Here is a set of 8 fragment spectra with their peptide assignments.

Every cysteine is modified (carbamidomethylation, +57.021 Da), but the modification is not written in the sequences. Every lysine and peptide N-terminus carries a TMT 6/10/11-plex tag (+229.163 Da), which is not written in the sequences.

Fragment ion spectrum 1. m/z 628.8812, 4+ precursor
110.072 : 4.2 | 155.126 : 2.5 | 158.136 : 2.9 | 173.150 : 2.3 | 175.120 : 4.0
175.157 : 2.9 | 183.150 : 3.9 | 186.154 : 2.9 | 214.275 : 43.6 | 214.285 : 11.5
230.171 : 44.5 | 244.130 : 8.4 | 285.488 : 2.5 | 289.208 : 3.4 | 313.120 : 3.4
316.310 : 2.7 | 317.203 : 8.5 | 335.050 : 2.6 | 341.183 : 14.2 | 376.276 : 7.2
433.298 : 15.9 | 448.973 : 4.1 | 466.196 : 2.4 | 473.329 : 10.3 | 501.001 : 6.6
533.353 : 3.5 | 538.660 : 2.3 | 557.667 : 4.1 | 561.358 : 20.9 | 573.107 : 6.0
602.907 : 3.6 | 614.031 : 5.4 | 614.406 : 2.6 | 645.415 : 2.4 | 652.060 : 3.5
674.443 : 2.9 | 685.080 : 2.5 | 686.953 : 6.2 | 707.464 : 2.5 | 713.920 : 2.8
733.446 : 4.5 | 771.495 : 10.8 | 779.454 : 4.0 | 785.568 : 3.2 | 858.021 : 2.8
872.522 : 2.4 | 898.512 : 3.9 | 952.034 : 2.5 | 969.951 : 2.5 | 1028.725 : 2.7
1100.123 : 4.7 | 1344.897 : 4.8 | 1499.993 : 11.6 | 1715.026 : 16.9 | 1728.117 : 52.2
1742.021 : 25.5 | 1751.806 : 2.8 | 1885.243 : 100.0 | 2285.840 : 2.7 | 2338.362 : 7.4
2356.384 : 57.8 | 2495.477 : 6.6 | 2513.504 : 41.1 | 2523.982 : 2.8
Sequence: SPNQGKKGEGAPIQGK 0.99
Modified residues: only the fixed ones; Formula: C99[13C]16H194N26[15N]4O31; Organism: Homo sapiens; Stretches of unproven order: P2-E9
Annotated peaks:
tag ion: 230.171
b11: 1742.021
y3: 561.358
y2: 433.298
y5: 771.495
b1: 317.203
y1: 376.276
b10^3+: 557.667
a1: 289.208
y4: 674.443
b9^3+: 538.660

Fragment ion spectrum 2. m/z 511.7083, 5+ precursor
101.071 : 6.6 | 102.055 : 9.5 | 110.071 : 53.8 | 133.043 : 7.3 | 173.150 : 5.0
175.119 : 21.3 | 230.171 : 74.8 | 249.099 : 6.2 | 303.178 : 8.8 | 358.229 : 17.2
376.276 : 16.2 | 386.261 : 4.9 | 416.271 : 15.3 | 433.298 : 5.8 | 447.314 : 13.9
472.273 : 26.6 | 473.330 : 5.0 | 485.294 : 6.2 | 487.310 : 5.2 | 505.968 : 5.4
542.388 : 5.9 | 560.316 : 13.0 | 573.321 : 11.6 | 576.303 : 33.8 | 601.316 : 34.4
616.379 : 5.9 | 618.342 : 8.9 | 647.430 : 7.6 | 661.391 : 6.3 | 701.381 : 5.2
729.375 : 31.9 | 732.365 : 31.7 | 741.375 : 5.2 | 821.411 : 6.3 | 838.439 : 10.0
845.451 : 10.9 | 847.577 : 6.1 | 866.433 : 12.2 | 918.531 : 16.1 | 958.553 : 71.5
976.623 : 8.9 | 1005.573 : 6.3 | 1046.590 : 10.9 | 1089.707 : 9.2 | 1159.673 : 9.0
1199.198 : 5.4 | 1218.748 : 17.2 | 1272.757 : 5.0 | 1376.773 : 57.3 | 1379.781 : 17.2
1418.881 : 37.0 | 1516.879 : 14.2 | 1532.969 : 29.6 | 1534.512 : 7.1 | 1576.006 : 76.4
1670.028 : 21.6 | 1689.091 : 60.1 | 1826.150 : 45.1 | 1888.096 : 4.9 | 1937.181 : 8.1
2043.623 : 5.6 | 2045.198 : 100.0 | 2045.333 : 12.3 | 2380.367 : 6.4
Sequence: QNEQHIKELEKNK 0.99
Modified residues: only the fixed ones; Formula: C101[13C]16H196N26[15N]4O32; Organism: Homo sapiens; Stretches of unproven order: K11-N12
Annotated peaks:
y7: 1576.006
tag ion: 230.171
y8: 1689.091
imm. H: 110.071
y9: 1826.150
b3: 601.316
b4: 729.375
b2: 472.273
b1: 358.229
y6: 1218.748
y1: 376.276
b5: 866.433
a3: 573.321
a5: 838.439
imm. E: 102.055
y5: 1089.707
y4: 976.623
y10-NH3: 1937.181
imm. Q: 101.071
y3: 847.577
a4: 701.381

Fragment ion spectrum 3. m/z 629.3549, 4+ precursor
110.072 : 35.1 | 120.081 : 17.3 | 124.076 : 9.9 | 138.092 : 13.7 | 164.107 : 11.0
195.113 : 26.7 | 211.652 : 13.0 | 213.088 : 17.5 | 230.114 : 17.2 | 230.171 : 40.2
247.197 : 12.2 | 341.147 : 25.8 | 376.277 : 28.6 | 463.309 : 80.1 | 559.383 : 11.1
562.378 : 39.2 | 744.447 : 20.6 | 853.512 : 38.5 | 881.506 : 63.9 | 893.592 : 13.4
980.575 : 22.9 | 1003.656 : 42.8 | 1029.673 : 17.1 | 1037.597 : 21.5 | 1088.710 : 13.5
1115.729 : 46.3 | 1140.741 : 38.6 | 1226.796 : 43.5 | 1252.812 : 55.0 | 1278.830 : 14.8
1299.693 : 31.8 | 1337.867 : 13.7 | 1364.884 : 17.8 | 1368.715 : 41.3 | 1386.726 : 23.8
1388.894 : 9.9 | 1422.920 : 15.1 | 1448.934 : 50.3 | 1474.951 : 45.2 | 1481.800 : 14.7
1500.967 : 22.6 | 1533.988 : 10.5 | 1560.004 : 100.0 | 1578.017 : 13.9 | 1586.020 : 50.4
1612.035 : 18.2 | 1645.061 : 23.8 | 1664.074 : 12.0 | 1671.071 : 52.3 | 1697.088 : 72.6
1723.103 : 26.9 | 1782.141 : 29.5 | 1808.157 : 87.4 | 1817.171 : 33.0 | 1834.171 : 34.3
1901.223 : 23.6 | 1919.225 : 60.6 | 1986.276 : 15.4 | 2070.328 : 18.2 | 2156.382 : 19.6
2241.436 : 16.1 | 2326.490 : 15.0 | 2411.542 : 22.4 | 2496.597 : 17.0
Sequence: SLSLGGHVGFDSLPDQLVSK 0.90
Modified residues: only the fixed ones; Formula: C107[13C]8H186N26[15N]2O34; Organism: Homo sapiens; Stretches of unproven order: S1-G6, F10-D11, L13-L17
Annotated peaks:
y2: 463.309
b7: 881.506
b12-H2O: 1368.715
tag ion: 230.171
y3: 562.378
a7: 853.512
imm. H: 110.072
b11: 1299.693
y1: 376.277
int(PDQ): 341.147
b12: 1386.726
b8: 980.575
b9: 1037.597
b6: 744.447
imm. F: 120.081
b13-H2O: 1481.800

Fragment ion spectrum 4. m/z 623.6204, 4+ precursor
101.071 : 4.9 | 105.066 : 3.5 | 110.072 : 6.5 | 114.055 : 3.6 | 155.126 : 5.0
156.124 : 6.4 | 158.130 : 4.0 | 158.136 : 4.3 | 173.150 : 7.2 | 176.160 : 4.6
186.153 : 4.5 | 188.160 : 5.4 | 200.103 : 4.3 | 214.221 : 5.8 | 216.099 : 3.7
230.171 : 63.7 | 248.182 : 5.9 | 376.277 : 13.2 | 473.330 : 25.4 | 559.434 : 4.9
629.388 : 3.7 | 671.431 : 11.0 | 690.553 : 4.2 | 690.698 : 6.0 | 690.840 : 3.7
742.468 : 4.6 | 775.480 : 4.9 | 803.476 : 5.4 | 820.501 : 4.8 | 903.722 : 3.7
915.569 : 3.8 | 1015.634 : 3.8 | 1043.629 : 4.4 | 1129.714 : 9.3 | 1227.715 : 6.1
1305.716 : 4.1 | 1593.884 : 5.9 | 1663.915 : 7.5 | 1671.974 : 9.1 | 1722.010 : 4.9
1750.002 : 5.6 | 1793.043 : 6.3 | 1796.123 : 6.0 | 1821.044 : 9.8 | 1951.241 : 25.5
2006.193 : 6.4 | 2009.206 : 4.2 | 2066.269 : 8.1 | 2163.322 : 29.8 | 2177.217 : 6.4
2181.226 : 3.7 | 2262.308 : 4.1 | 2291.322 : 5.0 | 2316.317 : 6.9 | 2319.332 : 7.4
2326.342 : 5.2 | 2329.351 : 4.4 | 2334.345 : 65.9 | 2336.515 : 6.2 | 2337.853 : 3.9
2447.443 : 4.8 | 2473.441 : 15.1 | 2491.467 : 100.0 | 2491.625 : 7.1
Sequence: ISRPHPSTAESKAPTPK 0.90
Modified residues: only the fixed ones; Formula: C102[13C]12H190N27[15N]3O31; Organism: Homo sapiens; Stretches of unproven order: I1-H5, P6-E10, S11-K12, P14-T15
Annotated peaks:
parent: 2491.467
tag ion: 230.171
y2: 473.330
y1: 376.277
y4: 671.431
b13: 1821.044
y12: 1671.974
imm. H: 110.072
a13: 1793.043
b12: 1750.002
b5-NH3: 803.476
a12: 1722.010
b5: 820.501
y5: 742.468
b10: 1305.716

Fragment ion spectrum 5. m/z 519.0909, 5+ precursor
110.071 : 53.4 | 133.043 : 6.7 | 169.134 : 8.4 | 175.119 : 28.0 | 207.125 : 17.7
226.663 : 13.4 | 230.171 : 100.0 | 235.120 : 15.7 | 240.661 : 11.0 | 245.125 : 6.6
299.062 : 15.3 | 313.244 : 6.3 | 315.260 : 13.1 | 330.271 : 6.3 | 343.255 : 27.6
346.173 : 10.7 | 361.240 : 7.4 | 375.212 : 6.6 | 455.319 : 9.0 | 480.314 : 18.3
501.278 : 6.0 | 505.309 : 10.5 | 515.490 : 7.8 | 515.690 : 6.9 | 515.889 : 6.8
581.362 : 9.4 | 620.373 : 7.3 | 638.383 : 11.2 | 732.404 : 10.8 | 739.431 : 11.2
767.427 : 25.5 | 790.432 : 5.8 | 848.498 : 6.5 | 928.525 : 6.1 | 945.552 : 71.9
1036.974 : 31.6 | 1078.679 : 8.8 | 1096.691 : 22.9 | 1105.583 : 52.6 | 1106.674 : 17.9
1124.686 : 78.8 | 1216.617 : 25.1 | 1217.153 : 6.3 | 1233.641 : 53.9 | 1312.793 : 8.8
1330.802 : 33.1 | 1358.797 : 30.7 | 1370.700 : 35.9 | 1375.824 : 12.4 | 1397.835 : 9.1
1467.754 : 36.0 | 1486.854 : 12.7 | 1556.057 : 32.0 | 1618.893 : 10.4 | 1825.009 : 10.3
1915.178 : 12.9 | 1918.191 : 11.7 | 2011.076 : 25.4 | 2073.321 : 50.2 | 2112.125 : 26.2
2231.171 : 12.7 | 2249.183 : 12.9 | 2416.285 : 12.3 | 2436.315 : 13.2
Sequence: IHTGEKPHQCPVCGKR 0.99
Modified residues: only the fixed ones; Formula: C103[13C]12H190N31[15N]3O29S2; Organism: Homo sapiens; Stretches of unproven order: V12-K15
Annotated peaks:
tag ion: 230.171
b6: 1124.686
y6: 945.552
y8: 1233.641
imm. H: 110.071
y7: 1105.583
y10: 1467.754
y9: 1370.700
a8: 1330.802
b8: 1358.797
y1: 175.119
b1: 343.255
y14: 2112.125
b5: 767.427
y13: 2011.076
y8-NH3: 1216.617
a6: 1096.691
b2: 480.314
b6-H2O: 1106.674
int(PH-CO): 207.125
int(PH): 235.120
a1: 315.260
y15: 2249.183
b9: 1486.854
y15-H2O: 2231.171
a5: 739.431
b4: 638.383
b2^2+: 240.661
y4-NH3: 732.404
y11: 1825.009
b3: 581.362
int(KP): 455.319
parent-H2O^5+: 515.490
b4-H2O: 620.373
parent-NH3^5+: 515.690
parent-NH3^5+ isotope: 515.889
imm. C(cam): 133.043
y5: 848.498
y6-NH3: 928.525

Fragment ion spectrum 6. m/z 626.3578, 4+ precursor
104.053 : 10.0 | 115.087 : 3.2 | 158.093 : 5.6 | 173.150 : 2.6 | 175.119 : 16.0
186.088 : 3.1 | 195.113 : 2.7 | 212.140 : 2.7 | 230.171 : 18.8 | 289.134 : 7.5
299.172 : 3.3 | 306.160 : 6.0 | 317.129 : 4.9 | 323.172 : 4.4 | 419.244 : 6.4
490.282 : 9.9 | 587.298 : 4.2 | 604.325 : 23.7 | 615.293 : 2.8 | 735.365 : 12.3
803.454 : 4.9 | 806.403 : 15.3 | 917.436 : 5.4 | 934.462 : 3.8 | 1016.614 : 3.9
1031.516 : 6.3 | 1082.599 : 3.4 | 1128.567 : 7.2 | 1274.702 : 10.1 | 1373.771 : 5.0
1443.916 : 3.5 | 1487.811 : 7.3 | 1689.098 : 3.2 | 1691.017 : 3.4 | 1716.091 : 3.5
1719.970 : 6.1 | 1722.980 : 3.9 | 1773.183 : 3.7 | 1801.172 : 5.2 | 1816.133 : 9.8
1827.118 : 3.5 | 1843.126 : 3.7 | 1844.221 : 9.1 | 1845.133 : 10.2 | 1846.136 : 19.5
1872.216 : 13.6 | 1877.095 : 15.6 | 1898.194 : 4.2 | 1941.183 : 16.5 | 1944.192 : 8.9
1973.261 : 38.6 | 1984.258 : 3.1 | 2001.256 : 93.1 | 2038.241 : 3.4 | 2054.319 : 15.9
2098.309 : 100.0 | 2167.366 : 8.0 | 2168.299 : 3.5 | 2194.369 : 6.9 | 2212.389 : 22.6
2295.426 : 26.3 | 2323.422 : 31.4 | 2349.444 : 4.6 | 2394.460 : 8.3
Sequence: KSNLDEEVNVIPPHTPVR 0.90
Modified residues: only the fixed ones; Formula: C105[13C]8H186N28[15N]2O33; Organism: Homo sapiens; Stretches of unproven order: K1-D5, V10-I11, P12-V17
Annotated peaks:
tag ion: 230.171
y1: 175.119
b7: 1274.702
b9: 1487.811
y1-NH3: 158.093
b8: 1373.771
y7: 803.454
b5: 1016.614

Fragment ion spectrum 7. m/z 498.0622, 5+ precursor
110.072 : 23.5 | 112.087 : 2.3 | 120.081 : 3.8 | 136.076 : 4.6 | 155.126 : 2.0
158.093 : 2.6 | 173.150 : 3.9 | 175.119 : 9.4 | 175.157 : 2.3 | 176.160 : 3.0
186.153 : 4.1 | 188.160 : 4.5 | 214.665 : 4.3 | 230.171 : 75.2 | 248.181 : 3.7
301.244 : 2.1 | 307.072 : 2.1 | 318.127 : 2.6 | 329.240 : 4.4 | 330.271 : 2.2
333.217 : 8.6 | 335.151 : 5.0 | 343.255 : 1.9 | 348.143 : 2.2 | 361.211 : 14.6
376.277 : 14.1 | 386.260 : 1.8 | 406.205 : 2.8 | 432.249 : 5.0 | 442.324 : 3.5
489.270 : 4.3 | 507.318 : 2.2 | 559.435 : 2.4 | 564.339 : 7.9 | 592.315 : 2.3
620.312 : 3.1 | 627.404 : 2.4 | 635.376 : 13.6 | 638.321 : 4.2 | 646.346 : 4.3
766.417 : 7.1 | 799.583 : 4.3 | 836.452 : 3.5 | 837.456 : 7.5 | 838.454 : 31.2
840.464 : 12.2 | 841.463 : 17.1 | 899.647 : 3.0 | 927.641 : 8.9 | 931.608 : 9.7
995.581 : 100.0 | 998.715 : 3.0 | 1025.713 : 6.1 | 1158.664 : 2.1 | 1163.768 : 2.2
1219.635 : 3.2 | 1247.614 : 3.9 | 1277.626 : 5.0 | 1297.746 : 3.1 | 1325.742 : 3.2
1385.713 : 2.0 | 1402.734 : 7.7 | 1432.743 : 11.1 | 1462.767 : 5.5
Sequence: MGIDHKGQVCVM(ox)IHSGSR 0.90
Modified residues: oxidation on M12; Formula: C98[13C]8H178N30[15N]2O30S3; Organism: Homo sapiens; Stretches of unproven order: G2-D4, H5-Q8, V9-H14, S15-S17
Annotated peaks:
tag ion: 230.171
y8-CH4SO: 838.454
imm. H: 110.072
b1: 361.211
y1: 175.119
a1: 333.217
b4: 646.346
b8: 1325.742
a8: 1297.746
y4: 406.205
y1-NH3: 158.093
imm. R-NH3: 112.087

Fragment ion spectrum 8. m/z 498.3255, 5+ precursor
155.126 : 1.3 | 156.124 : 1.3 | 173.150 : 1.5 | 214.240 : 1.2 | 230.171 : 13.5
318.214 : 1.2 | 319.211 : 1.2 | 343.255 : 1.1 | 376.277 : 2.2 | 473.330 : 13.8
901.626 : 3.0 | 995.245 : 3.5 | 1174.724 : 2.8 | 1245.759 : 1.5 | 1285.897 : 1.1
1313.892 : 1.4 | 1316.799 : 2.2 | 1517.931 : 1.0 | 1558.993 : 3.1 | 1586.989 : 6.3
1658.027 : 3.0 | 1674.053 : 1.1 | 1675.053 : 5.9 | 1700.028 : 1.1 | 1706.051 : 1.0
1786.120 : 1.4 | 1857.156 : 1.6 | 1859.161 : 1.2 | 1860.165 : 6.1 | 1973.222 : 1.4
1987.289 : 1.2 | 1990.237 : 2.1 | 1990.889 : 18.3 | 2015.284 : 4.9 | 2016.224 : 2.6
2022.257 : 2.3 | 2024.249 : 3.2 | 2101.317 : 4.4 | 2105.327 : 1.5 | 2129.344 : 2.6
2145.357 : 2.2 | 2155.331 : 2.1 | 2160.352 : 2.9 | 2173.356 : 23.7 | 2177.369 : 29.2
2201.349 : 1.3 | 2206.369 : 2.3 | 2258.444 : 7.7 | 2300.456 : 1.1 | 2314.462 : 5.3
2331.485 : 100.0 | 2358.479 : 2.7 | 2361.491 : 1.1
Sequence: LNKKAASGEAKPK 0.90
Modified residues: only the fixed ones; Formula: C98[13C]20H204N23[15N]5O28; Stretches of unproven order: N2-K3, S7-E9
Annotated peaks:
y2: 473.330
tag ion: 230.171
b9: 1586.989
b11: 2015.284
a9: 1558.993
b10: 1658.027
y4: 901.626
y7: 1174.724
y1: 376.277
y9: 1316.799
y12: 2145.357
y8: 1245.759
b6: 1313.892
a11: 1987.289
y10: 1674.053
b1: 343.255
a6: 1285.897

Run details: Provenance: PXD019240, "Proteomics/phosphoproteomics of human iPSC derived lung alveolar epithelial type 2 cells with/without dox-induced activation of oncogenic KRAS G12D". The analysed material came from Homo sapiens. Proteolysis: trypsin. The instrument was Q Exactive HF-X. Where isotope peaks gave a fragment's charge, it was converted to its singly charged m/z.